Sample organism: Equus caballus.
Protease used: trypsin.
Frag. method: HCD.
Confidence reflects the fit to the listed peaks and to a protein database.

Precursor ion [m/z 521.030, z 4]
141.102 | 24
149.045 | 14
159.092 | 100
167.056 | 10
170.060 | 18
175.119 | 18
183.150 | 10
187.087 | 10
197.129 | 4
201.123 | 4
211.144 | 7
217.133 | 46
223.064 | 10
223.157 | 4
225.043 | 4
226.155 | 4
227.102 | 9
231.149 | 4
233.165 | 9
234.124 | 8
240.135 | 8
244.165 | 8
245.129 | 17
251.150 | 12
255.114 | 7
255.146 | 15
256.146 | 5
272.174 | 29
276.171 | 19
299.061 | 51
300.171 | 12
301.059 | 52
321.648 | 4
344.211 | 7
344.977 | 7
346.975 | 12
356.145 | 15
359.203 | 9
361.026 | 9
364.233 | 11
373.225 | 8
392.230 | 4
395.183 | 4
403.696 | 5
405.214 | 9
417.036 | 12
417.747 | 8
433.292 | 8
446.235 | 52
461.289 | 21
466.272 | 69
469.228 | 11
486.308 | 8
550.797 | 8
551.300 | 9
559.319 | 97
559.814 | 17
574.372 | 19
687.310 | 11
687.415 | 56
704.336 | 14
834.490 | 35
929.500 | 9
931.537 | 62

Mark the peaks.
| m/z | ion |
|---|---|
| 159.092 | Imm-W |
| 175.119 | y1 |
| 201.123 | LS internal |
| 217.133 | PF-CO internal |
| 245.129 | PF internal |
| 255.146 | y2-NH3 |
| 272.174 | y2 |
| 276.171 | b2 |
| 300.171 | LW internal |
| 344.211 | y6^2 |
| 359.203 | y3 |
| 373.225 | PFK internal |
| 405.214 | b3 |
| 417.747 | y7^2 |
| 446.235 | y4 |
| 466.272 | y8^2 |
| 486.308 | PFKL internal |
| 550.797 | y9-NH3^2 |
| 551.300 | y9-NH3^2 M+1 |
| 559.319 | y5 |
| 687.310 | b6-NH3 |
| 687.415 | y6 |
| 704.336 | b6 |
| 834.490 | y7 |
| 931.537 | y8 |

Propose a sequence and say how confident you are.
FKEANNFLWPFKLSSPR - high, 99%

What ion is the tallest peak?
m/z 159.092 is identified as Imm-W, representing the immonium ion of tryptophan.

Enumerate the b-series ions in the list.
b2, b3 and b6.

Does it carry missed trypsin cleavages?
Missed cleavages: 2; C-terminal to K2 and K12.

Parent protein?
Large ribosomal subunit protein uL30 (RPL7, A0A3Q2IA43), residues 214 to 230.